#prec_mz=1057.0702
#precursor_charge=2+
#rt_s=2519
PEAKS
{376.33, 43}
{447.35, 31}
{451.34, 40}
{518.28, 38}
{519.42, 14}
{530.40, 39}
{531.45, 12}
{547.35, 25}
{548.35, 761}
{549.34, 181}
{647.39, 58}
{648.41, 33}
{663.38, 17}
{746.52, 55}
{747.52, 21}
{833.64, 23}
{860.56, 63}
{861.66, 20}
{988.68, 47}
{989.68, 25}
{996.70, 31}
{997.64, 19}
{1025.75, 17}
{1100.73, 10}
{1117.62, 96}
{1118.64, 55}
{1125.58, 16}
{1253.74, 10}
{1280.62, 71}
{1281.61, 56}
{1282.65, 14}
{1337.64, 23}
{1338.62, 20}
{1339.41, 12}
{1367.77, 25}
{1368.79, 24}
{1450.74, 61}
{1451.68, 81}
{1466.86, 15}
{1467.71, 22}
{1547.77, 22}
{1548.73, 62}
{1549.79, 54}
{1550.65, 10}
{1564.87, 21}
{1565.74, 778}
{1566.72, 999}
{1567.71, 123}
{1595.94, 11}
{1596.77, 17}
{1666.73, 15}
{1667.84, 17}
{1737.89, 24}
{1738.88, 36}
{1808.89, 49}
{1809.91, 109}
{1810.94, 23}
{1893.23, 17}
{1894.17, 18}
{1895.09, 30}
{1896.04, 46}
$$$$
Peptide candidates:
1. [iTRAQ8plex]-AAAEVNQEYGLDPK[iTRAQ8plex]: confident
Modified residues: an iTRAQ 8-plex tag on the N-terminus and an iTRAQ 8-plex tag on K14
Chemical formula: C79[13C]14H149N23[15N]2O30
Monoisotopic mass: 2112.1313 Da
Share of listed intensity explained: 62%
Backbone bonds with an ion: 13 of 13
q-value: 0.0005
Protein: Fumarate hydratase, mitochondrial (Fh, P14408)
Protein positions: 99-112
Neutral mass: 2112.126 Da
Order taken from the database: none
Labelled peaks: 376.33: b(1) | 447.35: b(2) | 451.34: y(1) | 518.28: b(3) | 519.42: b(3) 13C | 530.40: y(2)-H2O | 548.35: y(2) | 549.34: y(2) 13C | 647.39: b(4) | 663.38: y(3) | 746.52: b(5) | 747.52: b(5) 13C | 833.64: y(5) | 860.56: b(6) | 861.66: b(6) 13C | 988.68: b(7) | 989.68: b(7) 13C | 996.70: y(6) | 997.64: y(6) 13C | 1117.62: b(8) | 1118.64: b(8) 13C | 1280.62: b(9) | 1281.61: b(9) 13C | 1337.64: b(10) | 1338.62: b(10) 13C | 1367.77: y(9) | 1368.79: y(9) 13C | 1450.74: b(11) | 1547.77: b(12)-H2O | 1548.73: b(12)-NH3 | 1549.79: b(12)-NH3 13C | 1565.74: b(12) | 1737.89: y(13)

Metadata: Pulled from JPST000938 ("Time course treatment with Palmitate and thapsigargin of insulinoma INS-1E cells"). Organism(s): Rattus rattus. Experimental condition: material: INS-1E insulinoma cells; strain: INS-1E. The proteins underwent trypsin digestion. Data were collected with CID fragmentation on LTQ Orbitrap Velos. Expect fragment mass errors of up to 0.5 m/z.